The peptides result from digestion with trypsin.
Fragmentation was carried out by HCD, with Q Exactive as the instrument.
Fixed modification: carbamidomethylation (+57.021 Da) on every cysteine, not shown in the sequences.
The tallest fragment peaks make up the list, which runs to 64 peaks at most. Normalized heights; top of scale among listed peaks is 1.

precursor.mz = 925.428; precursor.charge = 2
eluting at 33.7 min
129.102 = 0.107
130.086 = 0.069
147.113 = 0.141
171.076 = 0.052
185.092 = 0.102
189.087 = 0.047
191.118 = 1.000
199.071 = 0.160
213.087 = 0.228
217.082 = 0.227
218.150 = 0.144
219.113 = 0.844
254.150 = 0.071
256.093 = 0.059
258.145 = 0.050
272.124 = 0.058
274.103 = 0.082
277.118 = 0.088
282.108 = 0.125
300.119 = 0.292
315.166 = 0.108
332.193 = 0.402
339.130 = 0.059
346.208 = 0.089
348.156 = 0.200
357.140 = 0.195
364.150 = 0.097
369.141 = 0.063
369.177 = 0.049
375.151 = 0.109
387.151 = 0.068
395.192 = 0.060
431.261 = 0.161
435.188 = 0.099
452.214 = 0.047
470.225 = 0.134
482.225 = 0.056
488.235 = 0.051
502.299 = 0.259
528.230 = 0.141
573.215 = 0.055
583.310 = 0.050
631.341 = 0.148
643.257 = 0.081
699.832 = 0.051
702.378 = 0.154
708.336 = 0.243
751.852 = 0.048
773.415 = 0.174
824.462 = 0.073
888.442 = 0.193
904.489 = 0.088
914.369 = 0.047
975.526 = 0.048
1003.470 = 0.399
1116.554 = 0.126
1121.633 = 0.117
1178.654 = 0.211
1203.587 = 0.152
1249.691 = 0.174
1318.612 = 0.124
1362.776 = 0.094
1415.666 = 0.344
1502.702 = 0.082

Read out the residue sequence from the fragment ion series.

Precursor at m/z 925.428 and 2+, hence neutral mass 1848.841 Da.

Reading from the C-terminal end, the y series starts at water plus a proton (19.018):
y1 147.113: +128.095 = K
y2 218.150: +71.037 = A
y3 332.193: +114.043 = N
y4 431.261: +99.068 = V
y5 502.299: +71.038 = A
y6 631.341: +129.042 = E
y7 702.378: +71.037 = A
y8 773.415: +71.037 = A
y9 888.442: +115.027 = D
y10 1003.470: +115.028 = D
y11 1116.554: +113.084 = L/I
y12 1203.587: +87.033 = S
y13 1318.612: +115.025 = D
y14 1415.666: +97.054 = P
y15 1502.702: +87.036 = S
Subtracting the last y ion from MH+: 347.15 = a gap (residues unknown)

b series | from N-terminus | start H+ (1.007):
b2 219.113: +218.106 = possibly A + F
b3 348.156: +129.043 = E
b4 435.188: +87.032 = S

What the steps support is (218.106 Da)ESPDSLDDAAEAVNAK; they leave the rest open. Read L as L or I.

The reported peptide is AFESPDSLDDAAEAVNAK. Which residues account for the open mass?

- AF: calculated 218.106, observed 218.106
Calculated mass 1848.838 Da; observed 1848.841 Da.

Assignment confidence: high, 99%
Annotation: y1 (147.113) | y2 (218.150) | y3 (332.193) | y4 (431.261) | y5 (502.299) | y6 (631.341) | y7 (702.378) | y8 (773.415) | y9 (888.442) | y10 (1003.470) | y11 (1116.554) | y12 (1203.587) | y13 (1318.612) | y14 (1415.666) | y14^2+ (708.336) | y15 (1502.702) | y15^2+ (751.852) | b2 (219.113) | b3 (348.156) | b4 (435.188) | y1-H2O (129.102) | y1-NH3 (130.086) | y3-NH3 (315.166) | a2 (191.118) | int. SP (185.092) | int. ES-CO (189.087) | int. ES-H2O (199.071) | int. PD (213.087) | int. ES (217.082) | int. AAE (272.124) | int. FE (277.118) | int. SPD-H2O (282.108) | int. SPD (300.119) | int. FES (364.150) | int. SPDS (387.151) | int. PDSLD (528.230) | int. PDSLDD (643.257)